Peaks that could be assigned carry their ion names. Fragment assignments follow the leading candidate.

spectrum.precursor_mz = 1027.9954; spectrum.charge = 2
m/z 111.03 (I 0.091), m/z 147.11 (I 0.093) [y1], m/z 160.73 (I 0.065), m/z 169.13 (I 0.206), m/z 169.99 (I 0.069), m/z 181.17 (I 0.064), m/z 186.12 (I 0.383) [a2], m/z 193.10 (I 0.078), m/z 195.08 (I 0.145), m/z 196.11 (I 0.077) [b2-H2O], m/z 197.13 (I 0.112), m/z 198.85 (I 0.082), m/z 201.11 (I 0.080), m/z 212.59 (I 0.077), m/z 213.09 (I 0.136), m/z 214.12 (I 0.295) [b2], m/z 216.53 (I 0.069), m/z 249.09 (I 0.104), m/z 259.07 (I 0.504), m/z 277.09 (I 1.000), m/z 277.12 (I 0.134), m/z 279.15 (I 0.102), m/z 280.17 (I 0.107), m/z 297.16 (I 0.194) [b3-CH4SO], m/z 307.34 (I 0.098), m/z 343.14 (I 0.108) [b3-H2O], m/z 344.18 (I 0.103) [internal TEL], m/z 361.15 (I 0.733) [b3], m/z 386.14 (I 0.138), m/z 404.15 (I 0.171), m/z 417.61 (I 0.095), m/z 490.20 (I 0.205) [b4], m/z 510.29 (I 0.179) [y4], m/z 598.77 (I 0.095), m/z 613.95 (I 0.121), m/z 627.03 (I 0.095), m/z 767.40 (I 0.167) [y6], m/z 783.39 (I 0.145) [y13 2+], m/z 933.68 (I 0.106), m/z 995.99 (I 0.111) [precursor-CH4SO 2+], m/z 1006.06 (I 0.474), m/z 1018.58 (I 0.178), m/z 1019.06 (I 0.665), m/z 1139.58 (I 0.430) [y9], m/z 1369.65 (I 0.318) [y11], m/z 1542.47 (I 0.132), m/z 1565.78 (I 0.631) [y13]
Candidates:
- NVM[Oxidation]EPVTELMQEQSYLK [99%]
Calculated mass: 2053.9700 Da | Bonds covered: 8 of 16 | Taxon: Homo sapiens

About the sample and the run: Taxonomy: Homo sapiens. How were the ions fragmented? By HCD.